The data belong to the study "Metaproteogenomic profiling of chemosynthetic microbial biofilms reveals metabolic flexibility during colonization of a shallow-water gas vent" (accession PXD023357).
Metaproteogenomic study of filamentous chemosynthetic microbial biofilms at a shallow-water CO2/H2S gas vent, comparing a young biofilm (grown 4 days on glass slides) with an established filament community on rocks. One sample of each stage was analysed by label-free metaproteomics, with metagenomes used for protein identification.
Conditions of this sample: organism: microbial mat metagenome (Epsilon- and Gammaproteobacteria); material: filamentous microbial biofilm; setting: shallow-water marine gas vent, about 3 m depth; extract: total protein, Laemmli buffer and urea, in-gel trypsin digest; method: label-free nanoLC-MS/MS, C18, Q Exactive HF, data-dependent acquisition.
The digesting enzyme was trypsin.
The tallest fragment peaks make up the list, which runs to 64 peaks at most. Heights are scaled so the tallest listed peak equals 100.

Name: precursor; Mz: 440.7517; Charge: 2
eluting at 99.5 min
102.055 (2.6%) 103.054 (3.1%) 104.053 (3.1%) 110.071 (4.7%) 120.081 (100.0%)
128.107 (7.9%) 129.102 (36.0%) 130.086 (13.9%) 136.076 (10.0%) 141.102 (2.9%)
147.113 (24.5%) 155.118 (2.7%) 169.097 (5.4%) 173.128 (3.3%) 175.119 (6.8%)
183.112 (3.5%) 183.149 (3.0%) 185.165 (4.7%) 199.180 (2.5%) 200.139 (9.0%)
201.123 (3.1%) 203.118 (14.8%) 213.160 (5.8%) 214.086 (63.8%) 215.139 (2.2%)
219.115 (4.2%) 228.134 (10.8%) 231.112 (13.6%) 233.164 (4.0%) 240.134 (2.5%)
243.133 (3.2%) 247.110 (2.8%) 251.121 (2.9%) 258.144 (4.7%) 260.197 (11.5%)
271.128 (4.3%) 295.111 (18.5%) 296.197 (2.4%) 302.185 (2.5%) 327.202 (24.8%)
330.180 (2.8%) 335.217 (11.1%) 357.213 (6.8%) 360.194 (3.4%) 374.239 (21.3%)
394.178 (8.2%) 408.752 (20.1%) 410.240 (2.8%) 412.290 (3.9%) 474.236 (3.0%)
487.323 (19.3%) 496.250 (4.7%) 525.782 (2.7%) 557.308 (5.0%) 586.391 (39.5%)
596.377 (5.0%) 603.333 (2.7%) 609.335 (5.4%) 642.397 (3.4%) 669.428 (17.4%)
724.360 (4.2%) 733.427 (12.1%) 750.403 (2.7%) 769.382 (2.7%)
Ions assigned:
ion	m/z
y1	147.11
y2	260.20
y3	374.24
y4	487.32
y5	586.39
y6	733.43
b2	295.11
b3	394.18
y1-18	129.10
y1-17	130.09
y3-17	357.21
y6-64	669.43
b2-64	231.11
b3-64	330.18
b5-64	557.31
p-64(2+)	408.75
internal VI-28	185.17
internal IN-28	200.14
internal VI	213.16
internal M(ox)V-28	219.12
internal IN	228.13
internal M(ox)V	247.11
internal VIN	327.20
internal M(ox)VI	360.19
internal M(ox)VIN	474.24
imm. M	104.05
imm. F	120.08
Top hit: FM(ox)VINIK
Certainty: high
Mods: oxidation on M2 | Chemical formula: C41H69N9O10S | Theoretical neutral mass: 879.4888 Da | Bond coverage: 6 of 6 | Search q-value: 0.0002 | Stretches of unproven order: none